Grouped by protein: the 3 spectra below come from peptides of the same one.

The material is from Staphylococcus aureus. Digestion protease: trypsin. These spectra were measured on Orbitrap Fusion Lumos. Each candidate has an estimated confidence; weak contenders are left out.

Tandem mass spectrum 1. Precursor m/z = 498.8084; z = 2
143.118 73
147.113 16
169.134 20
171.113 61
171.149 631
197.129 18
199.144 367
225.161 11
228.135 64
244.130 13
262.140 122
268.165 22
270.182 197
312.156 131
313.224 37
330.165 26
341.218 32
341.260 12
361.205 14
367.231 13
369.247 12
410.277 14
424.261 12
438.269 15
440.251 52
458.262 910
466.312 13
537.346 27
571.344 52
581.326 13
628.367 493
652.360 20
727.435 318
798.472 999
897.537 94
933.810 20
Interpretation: VVAVGLPVDK
ID confidence: 99%
Labelled peaks:
internal VA-CO 143.118
y1 147.113
internal PV-CO 169.134
internal VA 171.113
a2 171.149
internal PV 197.129
b2 199.144
internal AVG 228.135
y2-H2O 244.130
y2 262.140
internal GLP 268.165
b3 270.182
internal PVD 312.156
internal AVGL 341.218
y3 361.205
internal VGLP 367.231
b4 369.247
y4-H2O 440.251
y4 458.262
y5 571.344
y6 628.367
y7 727.435
y8 798.472
y9 897.537

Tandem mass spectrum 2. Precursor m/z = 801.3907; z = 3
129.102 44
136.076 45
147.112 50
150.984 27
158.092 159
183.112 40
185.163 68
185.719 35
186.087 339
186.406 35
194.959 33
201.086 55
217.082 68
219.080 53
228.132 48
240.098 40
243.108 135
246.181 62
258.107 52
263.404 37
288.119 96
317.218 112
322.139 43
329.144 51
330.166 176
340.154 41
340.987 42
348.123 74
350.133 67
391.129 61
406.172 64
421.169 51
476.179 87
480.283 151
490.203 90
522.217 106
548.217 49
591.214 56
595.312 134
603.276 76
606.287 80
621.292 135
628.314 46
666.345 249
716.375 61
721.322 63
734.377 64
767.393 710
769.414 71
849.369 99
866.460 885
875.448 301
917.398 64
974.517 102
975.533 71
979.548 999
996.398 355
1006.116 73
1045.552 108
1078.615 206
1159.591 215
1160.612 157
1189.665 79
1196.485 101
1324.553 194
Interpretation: NAGYTVDGAM[Oxidation]AEQVIVTADYAVK
ID confidence: 99%
Labelled peaks:
y1-H2O 129.102
Imm-Y 136.076
y1 147.112
a2 158.092
b2 186.087
internal AE 201.086
internal AM[Oxidation] 219.080
internal QV 228.132
internal EQ-H2O 240.098
b3 243.108
y2 246.181
internal EQ 258.107
internal TAD 288.119
y3 317.218
internal GYT 322.139
internal AEQ 329.144
internal M[Oxidation]AE 348.123
internal ADY 350.133
internal DGAM[Oxidation] 391.129
b4 406.172
internal ADYA 421.169
internal M[Oxidation]AEQ 476.179
y4 480.283
y5 595.312
b6 606.287
y6 666.345
b7 721.322
y7 767.393
b9 849.369
y8 866.460
y9 979.548
b10 996.398
y10 1078.615
b12 1196.485
b13 1324.553

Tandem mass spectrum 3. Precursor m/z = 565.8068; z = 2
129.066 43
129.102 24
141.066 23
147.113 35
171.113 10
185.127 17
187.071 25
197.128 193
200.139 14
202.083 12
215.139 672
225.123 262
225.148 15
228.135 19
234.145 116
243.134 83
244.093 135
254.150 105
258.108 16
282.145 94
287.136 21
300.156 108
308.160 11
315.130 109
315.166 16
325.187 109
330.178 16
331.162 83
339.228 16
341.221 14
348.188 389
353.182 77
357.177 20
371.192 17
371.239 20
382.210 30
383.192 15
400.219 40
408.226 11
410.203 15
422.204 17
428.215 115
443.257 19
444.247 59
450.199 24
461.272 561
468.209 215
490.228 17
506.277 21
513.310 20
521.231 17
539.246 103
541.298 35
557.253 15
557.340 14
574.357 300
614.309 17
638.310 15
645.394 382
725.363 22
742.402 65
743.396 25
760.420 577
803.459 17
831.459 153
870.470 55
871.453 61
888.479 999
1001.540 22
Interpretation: ELGADAIINSK
ID confidence: 99%
Labelled peaks:
internal GA 129.066
y1-H2O 129.102
y1 147.113
internal LG 171.113
internal AI 185.127
internal AD 187.071
internal IN-CO 200.139
internal NS 202.083
a2 215.139
b2-H2O 225.123
internal IN 228.135
y2 234.145
b2 243.134
internal GAD 244.093
internal ADA 258.108
b3-H2O 282.145
b3 300.156
internal GADA 315.130
internal INS 315.166
y3-H2O 330.178
y3-NH3 331.162
internal IIN 341.221
y3 348.188
b4-H2O 353.182
internal LGAD 357.177
b4 371.192
y4-H2O 443.257
y4-NH3 444.247
y4 461.272
b5-H2O 468.209
b6-H2O 539.246
b6 557.253
y5 574.357
y6 645.394
y7-NH3 743.396
y7 760.420
y8 831.459
y9-H2O 870.470
y9-NH3 871.453
y9 888.479

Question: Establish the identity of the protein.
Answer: Alcohol dehydrogenase (adh, Q99W07).

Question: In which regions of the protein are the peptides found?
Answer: NAGYTVDGAMAEQVIVTADYAVK (108-130), ELGADAIINSK (204-214), VVAVGLPVDK (257-266).

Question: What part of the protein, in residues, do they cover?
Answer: Covered residues: 44/336 (13%).